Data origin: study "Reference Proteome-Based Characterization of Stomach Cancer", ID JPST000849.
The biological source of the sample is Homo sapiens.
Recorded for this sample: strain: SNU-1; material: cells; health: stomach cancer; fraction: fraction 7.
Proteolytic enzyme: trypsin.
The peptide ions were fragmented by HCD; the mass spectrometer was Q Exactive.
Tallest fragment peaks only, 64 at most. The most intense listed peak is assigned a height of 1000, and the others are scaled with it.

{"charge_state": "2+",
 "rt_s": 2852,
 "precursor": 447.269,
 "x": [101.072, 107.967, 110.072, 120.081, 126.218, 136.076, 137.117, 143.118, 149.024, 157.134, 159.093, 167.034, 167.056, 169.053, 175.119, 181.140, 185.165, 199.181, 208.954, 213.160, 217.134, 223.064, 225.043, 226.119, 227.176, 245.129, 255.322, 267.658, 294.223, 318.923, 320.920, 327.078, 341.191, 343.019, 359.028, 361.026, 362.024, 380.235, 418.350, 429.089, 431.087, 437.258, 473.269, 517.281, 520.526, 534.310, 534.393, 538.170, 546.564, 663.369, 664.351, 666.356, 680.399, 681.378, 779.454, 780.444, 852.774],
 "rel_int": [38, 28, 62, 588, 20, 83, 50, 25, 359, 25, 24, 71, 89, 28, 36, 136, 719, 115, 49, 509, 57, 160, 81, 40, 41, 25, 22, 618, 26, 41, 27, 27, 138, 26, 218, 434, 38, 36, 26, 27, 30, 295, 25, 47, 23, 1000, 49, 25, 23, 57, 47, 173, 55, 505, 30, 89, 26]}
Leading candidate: LVFPGAQR[Label:13C(6)]
Confidence: secure
Modified residues: a heavy SILAC label on R8 | Chemical formula: C35[13C]6H66N12O10 | Backbone bonds with an ion: 6 of 7 | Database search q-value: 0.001 | Source protein: U3 small nucleolar ribonucleoprotein protein IMP4 (IMP4, Q96G21) | Position in protein: 106-113 | Neutral mass: 892.523 Da | Stretches of unproven order: A6-Q7
Peaks accounted for: immonium Q (101.072); immonium F (120.081); y1 (181.140); a2 (185.165); b2 (213.160); FP-28 internal (217.134); PGA internal (226.119); FP internal (245.129); y5(2+) (267.658); y6(2+) (341.191); y3 (380.235); y4 (437.258); y5-17 (517.281); y5 (534.310); y6-17 (664.351); y6 (681.378); y7 (780.444)